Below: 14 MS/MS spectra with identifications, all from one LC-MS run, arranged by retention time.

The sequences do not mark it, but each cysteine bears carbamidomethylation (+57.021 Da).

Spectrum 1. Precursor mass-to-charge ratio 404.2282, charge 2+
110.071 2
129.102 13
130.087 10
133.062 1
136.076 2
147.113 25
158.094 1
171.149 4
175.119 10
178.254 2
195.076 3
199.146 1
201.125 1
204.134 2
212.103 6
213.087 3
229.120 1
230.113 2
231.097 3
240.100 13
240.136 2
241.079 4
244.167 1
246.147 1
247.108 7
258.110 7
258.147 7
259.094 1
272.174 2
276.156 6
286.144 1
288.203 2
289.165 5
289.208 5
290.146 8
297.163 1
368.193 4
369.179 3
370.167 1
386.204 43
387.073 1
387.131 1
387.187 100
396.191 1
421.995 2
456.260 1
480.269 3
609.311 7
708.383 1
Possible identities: {"VVEAHPR": "fairly confident"}
Calculated mass: 806.4399 Da; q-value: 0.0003; Precursor neutral mass: 806.442 Da; Residues whose order the peaks leave open: A4-H5
Ions assigned: 175.119 -> y1 | 272.174 -> y2 | 480.269 -> y4 | 609.311 -> y5 | 708.383 -> y6 | 199.146 -> b2 | 158.094 -> y1-NH3 | 171.149 -> a2 | 110.071 -> immonium H

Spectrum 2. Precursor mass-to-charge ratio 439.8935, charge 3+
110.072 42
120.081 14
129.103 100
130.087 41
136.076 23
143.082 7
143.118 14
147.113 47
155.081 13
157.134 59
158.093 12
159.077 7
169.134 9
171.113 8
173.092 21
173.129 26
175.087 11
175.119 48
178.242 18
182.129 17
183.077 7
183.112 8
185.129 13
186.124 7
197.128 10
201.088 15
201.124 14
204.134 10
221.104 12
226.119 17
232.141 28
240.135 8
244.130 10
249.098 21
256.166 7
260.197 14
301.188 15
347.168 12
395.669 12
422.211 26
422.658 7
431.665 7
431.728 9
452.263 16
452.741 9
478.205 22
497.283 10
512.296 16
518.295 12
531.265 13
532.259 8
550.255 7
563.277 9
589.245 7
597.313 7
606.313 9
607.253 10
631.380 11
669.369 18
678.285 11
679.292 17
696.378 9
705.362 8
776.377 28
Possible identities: {"AINDKGSENEIK": "fairly confident"}
Calculated mass: 1316.6572 Da; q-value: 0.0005; Precursor neutral mass: 1316.659 Da; Residues whose order the peaks leave open: A1-I2, N3-D4, G6-E10
Ions assigned: 147.113 -> y1 | 260.197 -> y2 | 776.377 -> y7 | 452.741 -> y8++ | 185.129 -> b2 | 129.103 -> y1-H2O | 130.087 -> y1-NH3 | 157.134 -> a2

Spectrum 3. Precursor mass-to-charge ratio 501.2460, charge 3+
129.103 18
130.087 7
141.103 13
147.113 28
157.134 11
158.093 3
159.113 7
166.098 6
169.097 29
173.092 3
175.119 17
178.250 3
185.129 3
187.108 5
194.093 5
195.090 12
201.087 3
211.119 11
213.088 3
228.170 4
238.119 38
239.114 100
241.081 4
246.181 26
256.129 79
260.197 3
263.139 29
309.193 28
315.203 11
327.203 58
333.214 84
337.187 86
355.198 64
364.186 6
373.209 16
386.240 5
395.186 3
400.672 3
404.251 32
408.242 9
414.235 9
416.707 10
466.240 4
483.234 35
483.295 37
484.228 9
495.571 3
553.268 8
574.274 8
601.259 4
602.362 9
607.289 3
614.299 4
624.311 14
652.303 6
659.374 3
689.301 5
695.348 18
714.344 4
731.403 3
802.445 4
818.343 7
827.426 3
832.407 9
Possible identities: {"QEQNAVHAASGYAR": "fairly confident"}
Calculated mass: 1500.7070 Da; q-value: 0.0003; Precursor neutral mass: 1500.716 Da; Residues whose order the peaks leave open: Q1-V6, G11-A13
Ions assigned: 175.119 -> y1 | 466.240 -> y4 | 553.268 -> y5 | 624.311 -> y6 | 695.348 -> y7 | 832.407 -> y8 | 416.707 -> y8++ | 158.093 -> y1-NH3 | 607.289 -> y6-NH3 | 614.299 -> y12-NH3++ | 241.081 -> b2-NH3 | 652.303 -> b6-H2O | 395.186 -> b7-H2O++ | 495.571 -> prec-NH3+++

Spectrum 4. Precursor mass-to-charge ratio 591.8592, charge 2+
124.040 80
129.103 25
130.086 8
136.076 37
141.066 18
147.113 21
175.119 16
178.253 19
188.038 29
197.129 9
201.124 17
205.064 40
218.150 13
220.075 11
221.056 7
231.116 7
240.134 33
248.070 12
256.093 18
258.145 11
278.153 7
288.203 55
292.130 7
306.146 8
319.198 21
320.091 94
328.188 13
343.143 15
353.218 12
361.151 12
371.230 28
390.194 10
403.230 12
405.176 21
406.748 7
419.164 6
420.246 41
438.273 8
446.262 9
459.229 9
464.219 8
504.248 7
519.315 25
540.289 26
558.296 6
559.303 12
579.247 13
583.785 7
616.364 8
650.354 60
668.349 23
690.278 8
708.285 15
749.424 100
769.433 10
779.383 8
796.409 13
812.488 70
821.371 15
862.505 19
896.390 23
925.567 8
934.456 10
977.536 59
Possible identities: {"EKIPVAVALDK": "confident"}
Calculated mass: 1181.7020 Da; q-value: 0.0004; Precursor neutral mass: 1181.704 Da; Residues whose order the peaks leave open: E1-K2, P4-V5, A6-V7, A8-D10
Ions assigned: 147.113 -> y1 | 446.262 -> y4 | 616.364 -> y6 | 812.488 -> y8 | 406.748 -> y8++ | 925.567 -> y9 | 258.145 -> b2 | 371.230 -> b3 | 129.103 -> y1-H2O | 130.086 -> y1-NH3 | 240.134 -> b2-H2O | 353.218 -> b3-H2O
Likely also present: GM(+15.99)DIVMVTTAK (2+), giving 205.064 -> b2 | 218.150 -> y2 | 319.198 -> y3 | 320.091 -> b3 | 420.246 -> y4 | 519.315 -> y5 | 650.354 -> y6 | 749.424 -> y7 | 862.505 -> y8 | 977.536 -> y9

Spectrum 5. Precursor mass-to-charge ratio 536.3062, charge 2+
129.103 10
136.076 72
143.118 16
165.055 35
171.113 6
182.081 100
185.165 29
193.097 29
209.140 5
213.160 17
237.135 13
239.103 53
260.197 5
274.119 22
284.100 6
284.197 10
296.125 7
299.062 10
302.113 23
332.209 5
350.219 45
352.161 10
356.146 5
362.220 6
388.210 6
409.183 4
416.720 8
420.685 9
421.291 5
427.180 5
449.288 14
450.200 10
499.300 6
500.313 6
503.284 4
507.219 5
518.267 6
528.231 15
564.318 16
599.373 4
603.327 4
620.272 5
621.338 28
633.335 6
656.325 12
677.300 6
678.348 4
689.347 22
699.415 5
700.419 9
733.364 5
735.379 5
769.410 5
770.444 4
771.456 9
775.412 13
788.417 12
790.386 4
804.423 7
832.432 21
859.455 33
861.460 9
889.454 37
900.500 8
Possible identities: {"VLAVGEGADLK": "fairly confident"}
Calculated mass: 1070.5972 Da; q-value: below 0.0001; Precursor neutral mass: 1070.598 Da; Residues whose order the peaks leave open: V1-L2, G5-E6, G7-D9, L10-K11
Ions assigned: 260.197 -> y2 | 503.284 -> y5 | 689.347 -> y7 | 788.417 -> y8 | 859.455 -> y9 | 213.160 -> b2 | 284.197 -> b3 | 129.103 -> y1-H2O | 185.165 -> a2

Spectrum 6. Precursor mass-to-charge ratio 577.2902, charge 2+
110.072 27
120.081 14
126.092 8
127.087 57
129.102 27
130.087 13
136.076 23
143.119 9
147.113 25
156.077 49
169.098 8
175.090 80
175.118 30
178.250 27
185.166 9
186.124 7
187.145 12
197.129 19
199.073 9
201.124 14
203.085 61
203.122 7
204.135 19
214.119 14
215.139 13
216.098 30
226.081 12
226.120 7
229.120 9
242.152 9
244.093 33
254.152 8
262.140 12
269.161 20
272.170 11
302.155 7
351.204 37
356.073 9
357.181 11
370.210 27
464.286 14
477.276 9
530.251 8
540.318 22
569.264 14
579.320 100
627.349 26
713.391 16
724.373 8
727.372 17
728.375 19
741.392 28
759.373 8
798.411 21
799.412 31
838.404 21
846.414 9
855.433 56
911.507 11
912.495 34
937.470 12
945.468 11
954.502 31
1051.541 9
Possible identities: {"NELASYTIDK": "fairly confident"}
Calculated mass: 1152.5663 Da; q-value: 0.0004; Precursor neutral mass: 1152.566 Da; Residues whose order the peaks leave open: N1-E2, A4-I8
Ions assigned: 147.113 -> y1 | 262.140 -> y2 | 244.093 -> b2 | 357.181 -> b3 | 129.102 -> y1-H2O | 130.087 -> y1-NH3 | 226.081 -> b2-H2O | 216.098 -> a2 | 136.076 -> immonium Y

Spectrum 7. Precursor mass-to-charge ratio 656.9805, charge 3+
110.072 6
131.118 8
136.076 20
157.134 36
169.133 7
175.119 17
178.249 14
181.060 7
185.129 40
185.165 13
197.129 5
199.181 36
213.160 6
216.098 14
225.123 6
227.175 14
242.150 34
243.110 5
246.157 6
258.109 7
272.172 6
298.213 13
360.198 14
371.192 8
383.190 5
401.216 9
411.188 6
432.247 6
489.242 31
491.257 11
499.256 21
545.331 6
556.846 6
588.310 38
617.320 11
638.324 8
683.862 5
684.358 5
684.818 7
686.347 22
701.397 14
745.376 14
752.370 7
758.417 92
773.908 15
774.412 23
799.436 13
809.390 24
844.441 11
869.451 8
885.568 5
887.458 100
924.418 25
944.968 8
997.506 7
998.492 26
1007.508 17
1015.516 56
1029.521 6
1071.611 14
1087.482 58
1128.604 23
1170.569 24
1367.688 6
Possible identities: {"SQSADNPVYYVQYAHAR": "fairly confident"}
Calculated mass: 1967.9126 Da; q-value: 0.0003; Precursor neutral mass: 1967.920 Da; Residues whose order the peaks leave open: S1-Q2, S3-V8, Y13-H15
Ions assigned: 175.119 -> y1 | 246.157 -> y2 | 617.320 -> y5 | 745.376 -> y6 | 844.441 -> y7 | 1007.508 -> y8 | 1170.569 -> y9 | 216.098 -> b2 | 110.072 -> immonium H | 136.076 -> immonium Y
Likely also present: ALLQEGLVENAR (2+), giving 185.129 -> b2 | 298.213 -> b3 | 360.198 -> y3 | 489.242 -> y4 | 588.310 -> y5 | 701.397 -> y6 | 758.417 -> y7 | 887.458 -> y8 | 1015.516 -> y9 | 1128.604 -> y10

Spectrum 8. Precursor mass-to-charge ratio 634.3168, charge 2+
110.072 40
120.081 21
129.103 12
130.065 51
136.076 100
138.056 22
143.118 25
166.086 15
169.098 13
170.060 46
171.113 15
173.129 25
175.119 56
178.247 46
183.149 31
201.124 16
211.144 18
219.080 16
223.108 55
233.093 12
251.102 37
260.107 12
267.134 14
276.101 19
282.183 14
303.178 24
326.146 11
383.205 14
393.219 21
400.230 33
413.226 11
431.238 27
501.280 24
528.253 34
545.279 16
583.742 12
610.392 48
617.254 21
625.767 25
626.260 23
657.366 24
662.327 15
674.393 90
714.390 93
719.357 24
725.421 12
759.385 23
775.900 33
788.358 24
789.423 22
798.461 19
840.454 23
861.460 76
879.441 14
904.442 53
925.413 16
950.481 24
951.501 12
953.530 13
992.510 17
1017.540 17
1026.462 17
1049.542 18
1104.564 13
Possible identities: {"AM(+15.99)VAMEYLAPR": "fairly confident"}
Calculated mass: 1266.6101 Da; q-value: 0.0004; Precursor neutral mass: 1266.619 Da; Residues whose order the peaks leave open: A1-M2, M5-L8, A9-P10
Ions assigned: 175.119 -> y1 | 879.441 -> y7 | 950.481 -> y8 | 1049.542 -> y9 | 219.080 -> b2 | 925.413 -> b8 | 136.076 -> immonium Y

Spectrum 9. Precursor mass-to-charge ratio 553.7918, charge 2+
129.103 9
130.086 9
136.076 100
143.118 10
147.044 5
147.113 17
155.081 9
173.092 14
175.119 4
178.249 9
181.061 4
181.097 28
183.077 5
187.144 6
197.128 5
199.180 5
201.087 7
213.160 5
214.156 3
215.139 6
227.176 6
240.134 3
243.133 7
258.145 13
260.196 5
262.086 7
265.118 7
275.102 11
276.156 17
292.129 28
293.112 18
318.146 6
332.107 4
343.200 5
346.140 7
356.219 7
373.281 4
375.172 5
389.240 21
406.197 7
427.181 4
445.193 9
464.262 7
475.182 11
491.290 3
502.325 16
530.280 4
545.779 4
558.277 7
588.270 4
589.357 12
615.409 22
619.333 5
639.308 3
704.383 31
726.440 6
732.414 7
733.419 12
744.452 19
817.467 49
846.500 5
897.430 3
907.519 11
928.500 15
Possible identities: {"M(+15.99)NIIETLEK": "fairly confident"}
Calculated mass: 1105.5689 Da; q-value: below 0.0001; Precursor neutral mass: 1105.569 Da; Residues whose order the peaks leave open: M1-N2, E5-T6
Ions assigned: 147.113 -> y1 | 276.156 -> y2 | 389.240 -> y3 | 619.333 -> y5 | 732.414 -> y6 | 262.086 -> b2 | 375.172 -> b3 | 129.103 -> y1-H2O | 130.086 -> y1-NH3 | 258.145 -> y2-H2O
Likely also present: EAYELIIEK (2+), giving 201.087 -> b2 | 502.325 -> y4 | 615.409 -> y5 | 744.452 -> y6 | 907.519 -> y7

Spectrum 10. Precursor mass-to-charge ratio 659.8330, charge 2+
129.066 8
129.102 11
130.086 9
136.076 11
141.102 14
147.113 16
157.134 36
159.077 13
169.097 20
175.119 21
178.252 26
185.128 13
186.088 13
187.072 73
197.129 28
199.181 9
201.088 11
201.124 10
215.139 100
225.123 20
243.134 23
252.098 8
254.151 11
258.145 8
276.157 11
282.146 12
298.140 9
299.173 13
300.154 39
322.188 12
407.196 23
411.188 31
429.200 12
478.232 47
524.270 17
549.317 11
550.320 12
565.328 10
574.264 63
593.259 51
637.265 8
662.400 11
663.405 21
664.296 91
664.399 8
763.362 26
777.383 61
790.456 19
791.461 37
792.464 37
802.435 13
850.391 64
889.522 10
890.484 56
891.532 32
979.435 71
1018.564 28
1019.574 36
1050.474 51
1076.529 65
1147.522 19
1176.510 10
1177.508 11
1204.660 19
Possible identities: {"EIGELIADAMEK": "confident"}
Calculated mass: 1317.6486 Da; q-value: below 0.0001; Precursor neutral mass: 1317.651 Da; Residues whose order the peaks leave open: E1-I2
Ions assigned: 147.113 -> y1 | 276.157 -> y2 | 407.196 -> y3 | 478.232 -> y4 | 593.259 -> y5 | 664.296 -> y6 | 777.383 -> y7 | 1076.529 -> y10 | 243.134 -> b2 | 300.154 -> b3 | 429.200 -> b4 | 129.102 -> y1-H2O | 130.086 -> y1-NH3 | 258.145 -> y2-H2O | 225.123 -> b2-H2O | 282.146 -> b3-H2O | 411.188 -> b4-H2O | 524.270 -> b5-H2O | 215.139 -> a2
Likely also present: IGQQVQLQVFR (2+), giving 175.119 -> y1 | 299.173 -> b3 | 322.188 -> y2 | 549.317 -> y4 | 662.400 -> y5 | 790.456 -> y6 | 889.522 -> y7

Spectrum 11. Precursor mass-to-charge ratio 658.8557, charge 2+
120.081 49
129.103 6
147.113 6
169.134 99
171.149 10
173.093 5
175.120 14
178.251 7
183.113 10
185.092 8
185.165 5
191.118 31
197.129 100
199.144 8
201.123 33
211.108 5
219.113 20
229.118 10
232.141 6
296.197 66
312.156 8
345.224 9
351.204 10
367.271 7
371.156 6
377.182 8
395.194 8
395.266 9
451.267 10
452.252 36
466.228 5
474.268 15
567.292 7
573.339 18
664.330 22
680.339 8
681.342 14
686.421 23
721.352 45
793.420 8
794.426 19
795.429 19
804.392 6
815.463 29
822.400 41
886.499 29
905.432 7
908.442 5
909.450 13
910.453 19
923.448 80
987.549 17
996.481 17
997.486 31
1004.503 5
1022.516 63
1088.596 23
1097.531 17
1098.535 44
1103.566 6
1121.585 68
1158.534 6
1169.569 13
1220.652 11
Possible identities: {"EVTTAELVELGR": "confident"}
Calculated mass: 1315.6983 Da; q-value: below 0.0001; Precursor neutral mass: 1315.697 Da; Residues whose order the peaks leave open: E1-V2
Ions assigned: 175.120 -> y1 | 232.141 -> y2 | 345.224 -> y3 | 474.268 -> y4 | 573.339 -> y5 | 686.421 -> y6 | 815.463 -> y7 | 886.499 -> y8 | 987.549 -> y9 | 1088.596 -> y10 | 229.118 -> b2 | 211.108 -> b2-H2O | 312.156 -> b3-H2O | 201.123 -> a2

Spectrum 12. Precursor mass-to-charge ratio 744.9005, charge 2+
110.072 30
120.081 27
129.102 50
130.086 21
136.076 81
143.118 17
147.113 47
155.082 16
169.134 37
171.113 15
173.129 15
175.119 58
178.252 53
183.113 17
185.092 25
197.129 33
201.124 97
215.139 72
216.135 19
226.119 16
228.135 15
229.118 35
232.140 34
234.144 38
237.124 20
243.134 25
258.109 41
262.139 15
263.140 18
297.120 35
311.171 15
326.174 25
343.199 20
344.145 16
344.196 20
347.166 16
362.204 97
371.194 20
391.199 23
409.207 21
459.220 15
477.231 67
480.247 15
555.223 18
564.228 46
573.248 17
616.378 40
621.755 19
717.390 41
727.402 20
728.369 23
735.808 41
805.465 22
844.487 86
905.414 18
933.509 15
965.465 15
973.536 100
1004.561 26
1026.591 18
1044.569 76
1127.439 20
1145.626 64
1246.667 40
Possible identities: {"ELTTAEVETLVQR": "confident"}
Calculated mass: 1487.7831 Da; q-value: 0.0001; Precursor neutral mass: 1487.786 Da; Residues whose order the peaks leave open: E1-L2, V7-E8, T9-Q12
Ions assigned: 175.119 -> y1 | 616.378 -> y5 | 844.487 -> y7 | 973.536 -> y8 | 1044.569 -> y9 | 1145.626 -> y10 | 1246.667 -> y11 | 243.134 -> b2 | 326.174 -> b3-H2O | 215.139 -> a2

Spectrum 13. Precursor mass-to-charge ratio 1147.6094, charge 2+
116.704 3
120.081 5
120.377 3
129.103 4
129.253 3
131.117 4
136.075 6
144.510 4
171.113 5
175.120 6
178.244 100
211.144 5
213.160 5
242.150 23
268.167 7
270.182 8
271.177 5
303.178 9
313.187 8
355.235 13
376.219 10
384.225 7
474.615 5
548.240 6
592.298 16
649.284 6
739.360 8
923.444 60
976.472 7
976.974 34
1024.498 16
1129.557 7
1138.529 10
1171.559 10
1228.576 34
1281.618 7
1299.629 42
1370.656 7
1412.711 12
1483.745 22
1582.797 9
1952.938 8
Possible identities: {"LQLAANTVALAGFTPSFSETQK": "confident"}
Calculated mass: 2293.1954 Da; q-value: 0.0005; Precursor neutral mass: 2293.204 Da; Residues whose order the peaks leave open: L1-Q2, A4-T7, P15-S16, S18-E19, T20-K22
Ions assigned: 376.219 -> y3 | 592.298 -> y5 | 739.360 -> y6 | 923.444 -> y8 | 1024.498 -> y9 | 1171.559 -> y10 | 1228.576 -> y11 | 1299.629 -> y12 | 1412.711 -> y13 | 1483.745 -> y14 | 1582.797 -> y15 | 242.150 -> b2 | 355.235 -> b3 | 129.103 -> y1-H2O | 1281.618 -> y12-H2O | 171.113 -> VA internal | 313.187 -> QLA internal | 384.225 -> QLAA internal | 548.240 -> PSFSE internal | 649.284 -> PSFSET internal | 120.081 -> immonium F

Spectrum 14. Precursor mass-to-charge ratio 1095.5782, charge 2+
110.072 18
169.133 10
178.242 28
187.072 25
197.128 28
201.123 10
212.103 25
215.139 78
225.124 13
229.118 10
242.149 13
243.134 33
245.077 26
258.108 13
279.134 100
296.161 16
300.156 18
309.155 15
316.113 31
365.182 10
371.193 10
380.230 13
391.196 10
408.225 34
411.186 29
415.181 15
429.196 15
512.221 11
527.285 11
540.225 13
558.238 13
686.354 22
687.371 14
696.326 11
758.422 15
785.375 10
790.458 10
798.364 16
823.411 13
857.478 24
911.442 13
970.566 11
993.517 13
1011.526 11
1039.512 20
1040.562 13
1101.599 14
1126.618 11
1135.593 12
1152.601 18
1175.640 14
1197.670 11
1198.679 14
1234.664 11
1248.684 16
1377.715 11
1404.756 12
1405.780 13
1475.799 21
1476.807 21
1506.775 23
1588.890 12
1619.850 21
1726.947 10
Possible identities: {"TVAEGIIEEFMIVANEVVAR": "fairly confident"}
Calculated mass: 2189.1402 Da; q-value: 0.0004; Precursor neutral mass: 2189.142 Da; Residues whose order the peaks leave open: T1-V2, A3-I6, N15-R20
Ions assigned: 687.371 -> y6 | 758.422 -> y7 | 857.478 -> y8 | 970.566 -> y9 | 1101.599 -> y10 | 1248.684 -> y11 | 1377.715 -> y12 | 1506.775 -> y13 | 1619.850 -> y14 | 201.123 -> b2

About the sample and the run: The sample was obtained from Moorella thermoacetica ATCC 39073. Sample conditions: strain: ATCC 39073. The protease here was trypsin. Acquired on Orbitrap Fusion Lumos with HCD.